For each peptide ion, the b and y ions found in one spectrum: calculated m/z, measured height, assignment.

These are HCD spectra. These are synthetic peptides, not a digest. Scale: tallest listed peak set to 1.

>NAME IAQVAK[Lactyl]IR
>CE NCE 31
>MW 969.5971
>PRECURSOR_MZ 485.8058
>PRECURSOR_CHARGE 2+
- 559.356: 1.00 (y4)
- 658.425: 0.89 (y5)
- 175.119: 0.71 (y1)
- 185.128: 0.65 (b2)
- 786.483: 0.57 (y6)
- 857.520: 0.42 (y7)
- 313.187: 0.37 (b3)
- 288.203: 0.29 (y2)
- 488.319: 0.23 (y3)
- 280.182: 0.11 (y4²⁺)
- 342.208: 0.01 (b6²⁺)
- 329.716: 0.01 (y5²⁺)
- 393.745: 0.01 (y6²⁺)
- 483.293: 0.01 (b5)

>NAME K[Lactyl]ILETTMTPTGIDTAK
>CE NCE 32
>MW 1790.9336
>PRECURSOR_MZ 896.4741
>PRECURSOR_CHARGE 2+
- 314.207: 1.00 (b2)
- 802.430: 0.88 (y8)
- 1236.614: 0.51 (y12)
- 427.292: 0.51 (b3)
- 1478.741: 0.48 (y14)
- 903.478: 0.43 (y9)
- 1135.566: 0.38 (y11)
- 1034.519: 0.34 (y10)
- 1365.657: 0.30 (y13)
- 556.334: 0.18 (b4)
- 434.225: 0.18 (y4)
- 604.330: 0.15 (y6)
- 147.113: 0.14 (y1)
- 319.198: 0.12 (y3)
- 218.150: 0.07 (y2)
- 889.470: 0.06 (b7)
- 705.378: 0.05 (y7)
- 1087.570: 0.04 (b9)
- 452.243: 0.03 (y9²⁺)
- 568.287: 0.02 (y11²⁺)
- 758.429: 0.01 (b6)
- 657.382: 0.01 (b5)
- 547.309: 0.01 (y5)
- 990.518: 0.01 (b8)
- 1358.724: 0.01 (b12)

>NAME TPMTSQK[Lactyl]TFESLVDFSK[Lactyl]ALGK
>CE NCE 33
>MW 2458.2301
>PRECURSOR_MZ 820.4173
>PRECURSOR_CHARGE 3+
- 147.113: 1.00 (y1)
- 937.499: 0.55 (y8)
- 1036.567: 0.38 (y9)
- 204.134: 0.38 (y2)
- 822.472: 0.27 (y7)
- 388.255: 0.24 (y4)
- 1236.683: 0.24 (y11)
- 317.218: 0.22 (y3)
- 971.512: 0.20 (y16²⁺)
- 846.403: 0.18 (b7)
- 646.286: 0.17 (b6)
- 199.108: 0.17 (b2)

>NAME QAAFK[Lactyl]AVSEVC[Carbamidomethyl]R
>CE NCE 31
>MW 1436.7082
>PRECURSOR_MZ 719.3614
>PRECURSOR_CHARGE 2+
- 200.103: 1.00 (b2)
- 271.140: 0.84 (b3)
- 175.119: 0.47 (y1)
- 418.208: 0.42 (b4)
- 618.325: 0.22 (b5)
- 434.218: 0.04 (y3)
- 788.430: 0.02 (b7)
- 410.703: 0.02 (y7²⁺)
- 552.290: 0.01 (b10²⁺)
- 689.362: 0.01 (b6)
- 650.293: 0.01 (y5)

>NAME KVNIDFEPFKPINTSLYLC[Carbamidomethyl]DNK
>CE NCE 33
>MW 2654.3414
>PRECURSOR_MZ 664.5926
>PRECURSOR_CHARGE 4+
- 812.361: 1.00 (y6)
- 649.297: 0.72 (y5)
- 536.213: 0.69 (y4)
- 846.436: 0.62 (b7)
- 147.113: 0.55 (y1)
- 707.386: 0.42 (b18³⁺)
- 261.156: 0.40 (y2)
- 717.393: 0.40 (b6)
- 925.445: 0.38 (y7)
- 570.325: 0.25 (b5)
- 1090.557: 0.21 (b9)
- 376.183: 0.18 (y3)
- 455.298: 0.18 (b4)
- 714.898: 0.15 (b12²⁺)
- 658.356: 0.11 (b11²⁺)
- 783.403: 0.10 (y13²⁺)
- 406.684: 0.08 (y6²⁺)

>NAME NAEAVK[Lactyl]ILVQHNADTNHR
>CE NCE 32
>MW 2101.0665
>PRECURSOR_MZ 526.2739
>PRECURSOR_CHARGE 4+
- 652.826: 1.00 (y11²⁺)
- 175.119: 0.91 (y1)
- 809.426: 0.90 (y13²⁺)
- 709.368: 0.87 (y12²⁺)
- 596.284: 0.85 (y10²⁺)
- 186.087: 0.65 (b2)
- 827.375: 0.48 (y7)
- 386.167: 0.44 (b4)
- 414.191: 0.43 (y7²⁺)
- 964.434: 0.30 (y8)
- 485.235: 0.28 (b5)
- 315.130: 0.26 (b3)
- 642.295: 0.23 (y5)
- 695.378: 0.22 (b12²⁺)
- 482.721: 0.22 (y8²⁺)
- 435.553: 0.21 (y11³⁺)
- 426.221: 0.19 (y3)
- 546.750: 0.13 (y9²⁺)
- 713.333: 0.13 (y6)
- 572.976: 0.12 (y14³⁺)
- 685.352: 0.12 (b6)
- 397.859: 0.12 (y10³⁺)
- 1092.493: 0.11 (y9)
- 1304.645: 0.07 (y11)
- 858.961: 0.07 (y14²⁺)
- 597.639: 0.06 (b16³⁺)
- 539.953: 0.06 (y13³⁺)
- 264.138: 0.05 (y4²⁺)
- 321.651: 0.04 (y5²⁺)
- 156.593: 0.04 (y2²⁺)
- 638.356: 0.01 (b11²⁺)

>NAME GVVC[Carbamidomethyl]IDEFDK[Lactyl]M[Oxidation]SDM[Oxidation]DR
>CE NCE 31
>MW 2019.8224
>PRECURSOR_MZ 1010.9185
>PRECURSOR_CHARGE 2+
- 175.119: 1.00 (y1)
- 639.240: 0.87 (y5)
- 1101.419: 0.72 (y8)
- 256.166: 0.71 (b3)
- 157.097: 0.60 (b2)
- 786.276: 0.49 (y6)
- 1248.487: 0.37 (y9)
- 437.181: 0.35 (y3)
- 986.392: 0.24 (y7)
- 290.146: 0.24 (y2)
- 1492.557: 0.23 (y11)
- 1377.530: 0.17 (y10)
- 1605.641: 0.12 (y12)
- 552.208: 0.11 (y4)
- 803.324: 0.10 (y12²⁺)
- 920.418: 0.09 (b8)
- 792.831: 0.08 (b13²⁺)
- 529.280: 0.06 (b5)
- 624.747: 0.03 (y9²⁺)
- 551.213: 0.01 (y8²⁺)

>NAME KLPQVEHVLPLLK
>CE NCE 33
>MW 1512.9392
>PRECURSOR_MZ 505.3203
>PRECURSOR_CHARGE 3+
- 636.887: 1.00 (y11²⁺)
- 470.334: 0.65 (y4)
- 147.113: 0.43 (y1)
- 260.197: 0.29 (y2)
- 1047.656: 0.26 (y9)
- 583.418: 0.23 (y5)
- 416.737: 0.18 (b7²⁺)
- 242.186: 0.18 (b2)
- 819.545: 0.16 (y7)
- 948.588: 0.16 (y8)
- 682.486: 0.15 (y6)
- 466.272: 0.15 (b8²⁺)
- 522.814: 0.12 (b9²⁺)
- 410.276: 0.11 (y7²⁺)
- 693.429: 0.10 (y12²⁺)
- 832.468: 0.10 (b7)
- 187.144: 0.09 (y3²⁺)
- 524.332: 0.08 (y9²⁺)
- 571.340: 0.07 (b10²⁺)
- 1044.620: 0.07 (b9)
- 588.361: 0.07 (y10²⁺)
- 1175.715: 0.05 (y10)
- 627.882: 0.05 (b11²⁺)
- 695.409: 0.05 (b6)
- 373.281: 0.03 (y3)
- 467.298: 0.03 (b4)
- 566.366: 0.02 (b5)

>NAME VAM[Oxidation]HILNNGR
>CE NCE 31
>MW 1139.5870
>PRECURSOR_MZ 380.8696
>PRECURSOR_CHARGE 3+
- 175.119: 1.00 (y1)
- 573.310: 0.44 (y5)
- 521.267: 0.42 (y9²⁺)
- 460.226: 0.34 (y4)
- 346.183: 0.34 (y3)
- 412.230: 0.27 (y7²⁺)
- 171.113: 0.24 (b2)
- 686.394: 0.21 (y6)
- 485.748: 0.19 (y8²⁺)
- 823.453: 0.16 (y7)
- 455.207: 0.09 (b4)
- 287.159: 0.09 (y5²⁺)
- 232.140: 0.07 (y2)
- 568.291: 0.06 (b5)
- 228.107: 0.05 (b4²⁺)
- 230.617: 0.03 (y4²⁺)

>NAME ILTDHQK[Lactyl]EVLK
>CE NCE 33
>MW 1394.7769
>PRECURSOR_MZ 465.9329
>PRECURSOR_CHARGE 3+
- 147.113: 1.00 (y1)
- 585.312: 0.43 (y9²⁺)
- 227.175: 0.41 (b2)
- 477.274: 0.39 (y7²⁺)
- 260.197: 0.35 (y2)
- 816.483: 0.28 (y6)
- 641.854: 0.24 (y10²⁺)
- 488.308: 0.20 (y4)
- 688.424: 0.15 (y5)
- 534.788: 0.12 (y8²⁺)
- 443.250: 0.11 (b4)
- 625.343: 0.10 (b10²⁺)
- 1068.568: 0.08 (y8)